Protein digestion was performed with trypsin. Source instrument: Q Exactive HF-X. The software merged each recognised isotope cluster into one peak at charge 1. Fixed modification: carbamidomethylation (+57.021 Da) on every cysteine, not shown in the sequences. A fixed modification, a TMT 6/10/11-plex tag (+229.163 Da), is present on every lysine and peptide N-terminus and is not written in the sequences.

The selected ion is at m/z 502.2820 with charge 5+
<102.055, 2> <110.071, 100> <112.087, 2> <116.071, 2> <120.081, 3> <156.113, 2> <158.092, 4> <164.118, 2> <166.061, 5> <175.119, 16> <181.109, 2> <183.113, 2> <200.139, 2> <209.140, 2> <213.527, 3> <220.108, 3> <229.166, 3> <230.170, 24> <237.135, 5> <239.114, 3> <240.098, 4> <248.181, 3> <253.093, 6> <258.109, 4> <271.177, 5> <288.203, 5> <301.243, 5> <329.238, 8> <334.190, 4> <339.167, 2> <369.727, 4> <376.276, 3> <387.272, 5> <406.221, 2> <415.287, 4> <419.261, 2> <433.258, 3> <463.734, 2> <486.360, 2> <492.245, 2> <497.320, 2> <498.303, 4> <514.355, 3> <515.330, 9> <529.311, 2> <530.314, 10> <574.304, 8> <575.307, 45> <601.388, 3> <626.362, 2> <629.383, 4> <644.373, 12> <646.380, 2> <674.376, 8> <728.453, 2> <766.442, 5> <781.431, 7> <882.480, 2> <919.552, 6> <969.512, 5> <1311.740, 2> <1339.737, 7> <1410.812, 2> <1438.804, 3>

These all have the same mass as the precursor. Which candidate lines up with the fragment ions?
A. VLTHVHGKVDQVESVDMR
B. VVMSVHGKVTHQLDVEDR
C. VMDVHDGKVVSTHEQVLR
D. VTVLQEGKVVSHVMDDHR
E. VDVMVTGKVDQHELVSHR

The answer is C, VMDVHDGKVVSTHEQVLR.

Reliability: 99%
Annotation: 102.055 E immonium, 110.071 H immonium, 112.087 R-NH3 immonium, 158.092 y1-NH3, 175.119 y1, 209.140 internal-VH-CO, 230.170 whole tag, 237.135 internal-VH, 239.114 internal-TH, 240.098 internal-EQ-H2O, 253.093 internal-HD, 258.109 internal-EQ, 271.177 y2-NH3, 288.203 y2, 301.243 a1, 329.238 b1, 387.272 y3, 406.221 b5++, 415.287 internal-GK, 463.734 b6++, 492.245 b7++, 497.320 y4-H2O, 498.303 y4-NH3, 514.355 internal-GKV, 515.330 y4, 530.314 internal-DGK, 575.307 b3, 626.362 y5-H2O, 629.383 internal-DGKV, 644.373 y5, 646.380 a4, 674.376 b4, 781.431 y6, 882.480 y7, 969.512 y8